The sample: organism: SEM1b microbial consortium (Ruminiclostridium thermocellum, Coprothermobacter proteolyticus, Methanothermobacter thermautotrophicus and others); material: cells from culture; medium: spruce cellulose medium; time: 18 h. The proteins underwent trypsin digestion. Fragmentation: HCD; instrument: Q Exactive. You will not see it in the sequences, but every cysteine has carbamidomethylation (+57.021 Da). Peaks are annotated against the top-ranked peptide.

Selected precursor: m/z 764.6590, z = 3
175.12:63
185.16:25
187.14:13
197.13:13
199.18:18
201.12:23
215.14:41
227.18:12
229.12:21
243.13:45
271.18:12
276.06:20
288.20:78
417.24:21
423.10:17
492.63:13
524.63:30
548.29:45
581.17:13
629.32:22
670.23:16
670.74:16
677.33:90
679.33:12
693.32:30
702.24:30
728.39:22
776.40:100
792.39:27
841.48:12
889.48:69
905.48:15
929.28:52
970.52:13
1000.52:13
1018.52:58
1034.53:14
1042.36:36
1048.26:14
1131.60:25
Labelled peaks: y1 +R 175.12, y2 +I 288.20, y3 +E 417.24, y4 +M 548.29, y5 +E 677.33, y6 +V 776.40, y7 +L 889.48, y8 +E 1018.52, y9 +L 1131.60, b2 +CD 276.06, b3 +M[+15.9949] 423.10, b8 1048.26, y2-NH3 271.18, y8-H2O 1000.52, internal LL-CO 199.18, internal VE-CO 201.12, internal EL-CO 215.14, internal LL 227.18, internal VE 229.12, internal EL 243.13
Candidate: CDM[+15.9949]VDDEELLELVEMEIR plus a potassium ion in place of a proton (+37.956 Da), site not determined
Certainty: 90%
From protein: Elongation factor Tu (tuf, A3DJ00)
Location: 138-155
Measured neutral mass: 2290.955 Da